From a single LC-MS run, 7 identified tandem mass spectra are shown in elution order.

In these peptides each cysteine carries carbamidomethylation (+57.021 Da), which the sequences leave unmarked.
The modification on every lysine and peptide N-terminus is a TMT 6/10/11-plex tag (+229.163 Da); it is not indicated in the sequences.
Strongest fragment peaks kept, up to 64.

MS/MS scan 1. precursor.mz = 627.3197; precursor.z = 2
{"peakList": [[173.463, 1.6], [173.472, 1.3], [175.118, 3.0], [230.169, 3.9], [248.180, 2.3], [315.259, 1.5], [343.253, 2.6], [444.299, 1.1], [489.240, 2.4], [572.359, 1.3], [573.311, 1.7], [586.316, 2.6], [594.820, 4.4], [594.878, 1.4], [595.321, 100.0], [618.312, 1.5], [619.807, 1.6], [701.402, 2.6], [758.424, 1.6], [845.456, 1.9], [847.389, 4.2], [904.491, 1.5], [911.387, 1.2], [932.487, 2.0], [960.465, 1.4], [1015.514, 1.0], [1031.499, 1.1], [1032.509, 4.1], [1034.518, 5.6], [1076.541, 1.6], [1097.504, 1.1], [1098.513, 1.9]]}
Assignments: 175.12: y1+ | 230.17: whole tag | 315.26: a1+ | 343.25: b1+ | 444.30: b2+ | 489.24: y5-CH4SO+ | 572.36: b3+ | 595.32: precursor-CH4SO++ | 618.31: precursor-H2O++ | 701.40: b4+ | 758.42: b5+ | 845.46: b6+ | 847.39: y8-CH4SO+ | 904.49: a7+ | 911.39: y8+ | 932.49: b7+
Suggested sequence: LTQEGSSM(+15.99)R
Estimated confidence: 90%

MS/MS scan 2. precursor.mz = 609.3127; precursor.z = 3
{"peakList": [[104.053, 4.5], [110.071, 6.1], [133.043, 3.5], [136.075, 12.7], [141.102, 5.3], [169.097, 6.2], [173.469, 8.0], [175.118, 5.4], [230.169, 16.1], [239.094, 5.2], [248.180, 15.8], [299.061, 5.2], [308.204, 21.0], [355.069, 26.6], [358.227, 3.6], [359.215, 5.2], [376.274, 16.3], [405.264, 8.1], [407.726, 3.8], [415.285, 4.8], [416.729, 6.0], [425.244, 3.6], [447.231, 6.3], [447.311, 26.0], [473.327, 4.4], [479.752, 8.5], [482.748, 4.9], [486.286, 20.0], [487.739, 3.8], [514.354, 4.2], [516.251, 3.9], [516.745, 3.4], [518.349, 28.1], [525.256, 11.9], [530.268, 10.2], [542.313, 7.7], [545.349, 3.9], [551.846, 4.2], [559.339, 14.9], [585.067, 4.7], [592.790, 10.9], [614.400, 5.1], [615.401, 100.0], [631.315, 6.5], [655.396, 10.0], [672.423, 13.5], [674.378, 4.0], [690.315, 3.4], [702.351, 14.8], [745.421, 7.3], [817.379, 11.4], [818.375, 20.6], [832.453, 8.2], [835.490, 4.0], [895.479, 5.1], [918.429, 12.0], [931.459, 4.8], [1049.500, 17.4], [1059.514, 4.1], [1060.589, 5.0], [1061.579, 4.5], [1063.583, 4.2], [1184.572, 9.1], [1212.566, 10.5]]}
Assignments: 175.12: y1+ | 230.17: whole tag | 358.23: b1+ | 486.29: b3+ | 530.27: y11++ | 690.32: y7+ | 818.38: y9+ | 895.48: b7+ | 931.46: y10+ | 1059.51: y11+
Suggested sequence: QGAPPSQLGASNAAGDR
Estimated confidence: 90%

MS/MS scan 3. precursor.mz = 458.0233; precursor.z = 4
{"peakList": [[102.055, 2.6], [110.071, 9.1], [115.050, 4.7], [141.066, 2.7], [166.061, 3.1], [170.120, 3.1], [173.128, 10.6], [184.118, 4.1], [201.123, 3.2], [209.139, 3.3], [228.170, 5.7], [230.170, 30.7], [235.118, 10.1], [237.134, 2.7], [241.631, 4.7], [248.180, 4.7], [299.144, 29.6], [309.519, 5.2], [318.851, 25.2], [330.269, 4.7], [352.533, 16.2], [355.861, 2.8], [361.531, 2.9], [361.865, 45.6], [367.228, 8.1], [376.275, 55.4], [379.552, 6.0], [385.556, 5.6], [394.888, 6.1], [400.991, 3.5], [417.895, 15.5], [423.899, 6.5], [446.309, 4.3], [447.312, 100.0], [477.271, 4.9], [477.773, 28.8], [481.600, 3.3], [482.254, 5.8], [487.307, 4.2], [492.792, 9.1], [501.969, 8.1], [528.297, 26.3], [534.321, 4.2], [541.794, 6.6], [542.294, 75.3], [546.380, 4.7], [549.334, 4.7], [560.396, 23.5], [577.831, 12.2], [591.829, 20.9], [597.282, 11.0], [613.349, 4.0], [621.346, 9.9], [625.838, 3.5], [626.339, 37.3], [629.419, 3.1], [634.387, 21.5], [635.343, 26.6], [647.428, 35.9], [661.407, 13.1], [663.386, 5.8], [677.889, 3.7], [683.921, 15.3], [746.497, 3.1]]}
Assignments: 102.06: immonium E | 110.07: immonium H | 173.13: SL-CO internal | 184.12: b1++ | 201.12: SL internal | 230.17: whole tag | 241.63: b2++ | 299.14: b3++ | 318.85: b4+++ | 361.87: b5+++ | 367.23: b1+ | 376.28: y1+ | 394.89: b6+++ | 423.90: b7+++ | 447.31: y2+ | 477.77: b4++ | 482.25: b2+ | 487.31: KE internal | 542.29: b5++ | 560.40: y3+ | 591.83: b6++ | 597.28: b3+ | 626.34: b7-H2O++ | 629.42: y4-H2O+ | 635.34: b7++ | 647.43: y4+ | 746.50: y5+
Suggested sequence: HDDKEVSLAK
Estimated confidence: 99%

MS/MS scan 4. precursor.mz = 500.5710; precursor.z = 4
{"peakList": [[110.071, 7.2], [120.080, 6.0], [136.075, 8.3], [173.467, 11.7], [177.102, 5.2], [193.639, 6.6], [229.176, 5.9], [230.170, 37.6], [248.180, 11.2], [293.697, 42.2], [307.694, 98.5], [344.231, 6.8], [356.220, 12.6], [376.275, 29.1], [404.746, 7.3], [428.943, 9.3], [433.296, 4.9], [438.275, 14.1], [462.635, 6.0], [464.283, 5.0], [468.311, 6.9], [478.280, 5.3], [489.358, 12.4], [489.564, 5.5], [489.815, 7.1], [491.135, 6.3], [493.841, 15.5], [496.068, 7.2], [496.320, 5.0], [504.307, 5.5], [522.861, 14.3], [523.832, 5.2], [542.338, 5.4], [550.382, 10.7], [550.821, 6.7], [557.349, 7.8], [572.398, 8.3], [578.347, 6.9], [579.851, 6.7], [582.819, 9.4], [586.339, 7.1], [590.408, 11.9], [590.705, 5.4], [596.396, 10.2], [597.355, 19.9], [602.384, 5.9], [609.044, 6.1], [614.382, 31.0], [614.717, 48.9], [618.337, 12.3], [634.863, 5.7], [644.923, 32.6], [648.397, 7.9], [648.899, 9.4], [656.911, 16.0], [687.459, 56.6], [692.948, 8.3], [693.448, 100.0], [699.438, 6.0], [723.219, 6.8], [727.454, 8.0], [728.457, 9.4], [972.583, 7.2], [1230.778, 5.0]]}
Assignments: 120.08: immonium F | 193.64: b1++ | 230.17: whole tag | 307.69: b3++ | 344.23: y4++ | 356.22: b4++ | 376.28: y1+ | 404.75: b5++ | 438.28: b7+++ | 462.64: y8+++ | 468.31: b2-NH3+ | 478.28: b6++ | 489.36: y2+ | 496.07: precursor-H2O++++ | 496.32: precursor-H2O++++ 13C | 504.31: b9+++ | 522.86: y5++ | 572.40: y3-H2O+ | 590.41: y3+ | 596.40: y6++ | 597.36: b3-NH3+ | 602.38: PFK internal | 614.38: b3+ | 644.92: y7++ | 648.40: b7-NH3++ | 648.90: b7-NH3++ 13C | 656.91: b7++ | 687.46: y4+ | 693.45: y8++ | 699.44: PPFK internal
Suggested sequence: RVEPPFKPTIK
Estimated confidence: 99%

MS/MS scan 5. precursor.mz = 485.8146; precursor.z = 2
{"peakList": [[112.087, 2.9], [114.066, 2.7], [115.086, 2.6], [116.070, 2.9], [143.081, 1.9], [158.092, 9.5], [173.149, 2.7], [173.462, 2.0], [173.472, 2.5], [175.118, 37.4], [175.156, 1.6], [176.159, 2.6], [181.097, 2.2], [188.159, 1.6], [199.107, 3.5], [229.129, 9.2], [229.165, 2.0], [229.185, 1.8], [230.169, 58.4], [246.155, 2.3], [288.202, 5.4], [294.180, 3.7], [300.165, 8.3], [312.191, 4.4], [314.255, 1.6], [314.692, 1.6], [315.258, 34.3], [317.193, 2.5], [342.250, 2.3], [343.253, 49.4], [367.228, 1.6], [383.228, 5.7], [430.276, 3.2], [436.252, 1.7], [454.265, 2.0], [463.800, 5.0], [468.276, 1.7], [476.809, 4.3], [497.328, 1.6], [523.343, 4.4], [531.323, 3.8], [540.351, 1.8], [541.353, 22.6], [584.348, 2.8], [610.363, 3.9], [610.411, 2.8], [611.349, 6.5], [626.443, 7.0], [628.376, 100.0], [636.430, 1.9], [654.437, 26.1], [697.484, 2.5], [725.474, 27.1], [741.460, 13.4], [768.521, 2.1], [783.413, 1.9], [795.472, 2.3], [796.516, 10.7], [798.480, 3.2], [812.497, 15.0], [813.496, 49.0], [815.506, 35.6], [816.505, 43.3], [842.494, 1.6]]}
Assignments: 112.09: immonium R-NH3 | 115.09: AA-CO internal | 143.08: AA internal | 158.09: y1-NH3+ | 175.12: y1+ | 181.10: PT-H2O internal | 199.11: PT internal | 229.13: y2-NH3+ | 230.17: whole tag | 246.16: y2+ | 294.18: PTI-H2O internal | 300.17: y3-NH3+ | 312.19: PTI internal | 314.69: y6++ | 315.26: a1+ | 317.19: y3+ | 343.25: b1+ | 383.23: PTIA internal | 430.28: y4+ | 454.27: PTIAA internal | 476.81: precursor-H2O++ | 523.34: b3-H2O+ | 531.32: y5+ | 541.35: b3+ | 610.36: y6-H2O+ | 611.35: y6-NH3+ | 626.44: a4+ | 628.38: y6+ | 636.43: b4-H2O+ | 654.44: b4+ | 697.48: a5+ | 725.47: b5+ | 768.52: a6+ | 796.52: b6+
Suggested sequence: LPTIAAR
Estimated confidence: 99%

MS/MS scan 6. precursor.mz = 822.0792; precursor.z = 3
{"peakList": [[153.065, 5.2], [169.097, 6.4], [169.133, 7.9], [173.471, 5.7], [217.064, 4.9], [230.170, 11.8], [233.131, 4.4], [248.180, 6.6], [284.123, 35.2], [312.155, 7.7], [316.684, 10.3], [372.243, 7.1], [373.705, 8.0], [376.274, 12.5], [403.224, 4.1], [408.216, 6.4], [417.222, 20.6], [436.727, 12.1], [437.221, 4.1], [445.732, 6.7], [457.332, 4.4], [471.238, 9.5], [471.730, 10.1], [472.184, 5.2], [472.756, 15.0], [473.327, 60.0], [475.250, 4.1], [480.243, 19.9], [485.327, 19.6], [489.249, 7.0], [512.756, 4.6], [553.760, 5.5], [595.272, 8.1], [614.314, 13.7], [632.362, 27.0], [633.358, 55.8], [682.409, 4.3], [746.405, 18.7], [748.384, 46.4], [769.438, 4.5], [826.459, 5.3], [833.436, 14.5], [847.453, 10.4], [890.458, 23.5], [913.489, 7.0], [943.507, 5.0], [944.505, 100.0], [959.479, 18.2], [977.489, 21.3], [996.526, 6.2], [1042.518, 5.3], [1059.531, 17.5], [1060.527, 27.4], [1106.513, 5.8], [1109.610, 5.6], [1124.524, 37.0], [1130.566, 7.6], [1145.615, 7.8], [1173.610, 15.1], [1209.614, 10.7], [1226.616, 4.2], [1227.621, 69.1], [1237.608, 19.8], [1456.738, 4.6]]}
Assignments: 169.10: PA internal | 230.17: whole tag | 284.12: PAD internal | 312.16: DPV internal | 372.24: b2+ | 376.27: y1+ | 457.33: a3+ | 472.18: PVDC internal | 472.76: y6++ | 473.33: y2+ | 480.24: PADPV internal | 485.33: b3+ | 595.27: PADPVD internal | 614.31: y9++ | 632.36: b4+ | 633.36: y3+ | 682.41: b5-CH4SO+ | 746.41: b5+ | 748.38: y4+ | 769.44: b6-CH4SO+ | 826.46: b7-CH4SO+ | 833.44: b6+ | 847.45: y5+ | 890.46: b7+ | 913.49: b8-CH4SO+ | 944.51: y6+ | 959.48: b8-H2O+ | 977.49: b8+ | 1059.53: y7+ | 1060.53: b9-CH4SO+ | 1106.51: b9-H2O+ | 1124.52: b9+ | 1130.57: y8+ | 1173.61: b10-CH4SO+ | 1209.61: y9-H2O+ | 1227.62: y9+ | 1237.61: b10+
Suggested sequence: AAIM(+15.99)NSGSM(+15.99)IPADPVDCPK
Estimated confidence: 99%

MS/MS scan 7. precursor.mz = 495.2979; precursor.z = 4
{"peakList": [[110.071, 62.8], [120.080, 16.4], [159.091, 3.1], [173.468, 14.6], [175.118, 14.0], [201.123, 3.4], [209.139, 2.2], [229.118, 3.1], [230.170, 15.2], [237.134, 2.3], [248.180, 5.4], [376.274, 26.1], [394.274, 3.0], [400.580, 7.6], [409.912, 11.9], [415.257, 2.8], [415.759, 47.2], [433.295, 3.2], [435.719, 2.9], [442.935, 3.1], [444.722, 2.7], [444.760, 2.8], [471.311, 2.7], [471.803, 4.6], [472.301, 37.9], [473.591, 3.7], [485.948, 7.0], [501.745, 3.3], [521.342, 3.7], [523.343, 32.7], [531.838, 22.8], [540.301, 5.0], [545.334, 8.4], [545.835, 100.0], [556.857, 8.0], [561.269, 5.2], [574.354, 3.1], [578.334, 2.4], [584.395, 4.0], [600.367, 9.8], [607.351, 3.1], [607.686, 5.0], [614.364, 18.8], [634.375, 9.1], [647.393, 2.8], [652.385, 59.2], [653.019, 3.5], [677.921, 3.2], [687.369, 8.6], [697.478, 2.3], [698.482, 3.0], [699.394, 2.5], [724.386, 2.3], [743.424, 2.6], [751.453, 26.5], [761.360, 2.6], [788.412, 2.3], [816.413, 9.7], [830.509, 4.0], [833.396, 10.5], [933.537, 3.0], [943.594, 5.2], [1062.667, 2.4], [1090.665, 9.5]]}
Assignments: 110.07: immonium H | 120.08: immonium F | 201.12: DL-CO internal | 209.14: HV-CO internal | 229.12: DL internal | 230.17: whole tag | 237.13: HV internal | 376.27: y1+ | 409.91: b7+++ | 415.76: b4++ | 442.94: b8+++ | 444.76: y5++ | 472.30: b5++ | 485.95: b9+++ | 523.34: y2+ | 545.84: b6++ | 614.36: b7++ | 634.38: y3-H2O+ | 652.39: y3+ | 687.37: y10-H2O++ | 697.48: b3-H2O+ | 751.45: y4+ | 830.51: b4+ | 943.59: b5+ | 1062.67: a6+ | 1090.67: b6+
Suggested sequence: KAGDLFHVEFK
Estimated confidence: 99%

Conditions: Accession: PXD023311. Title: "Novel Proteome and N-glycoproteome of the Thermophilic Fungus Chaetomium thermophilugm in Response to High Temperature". Source species: Thermochaetoides thermophila. Proteins were subjected to digestion with trypsin. Fragmentation: HCD; instrument: Q Exactive Plus.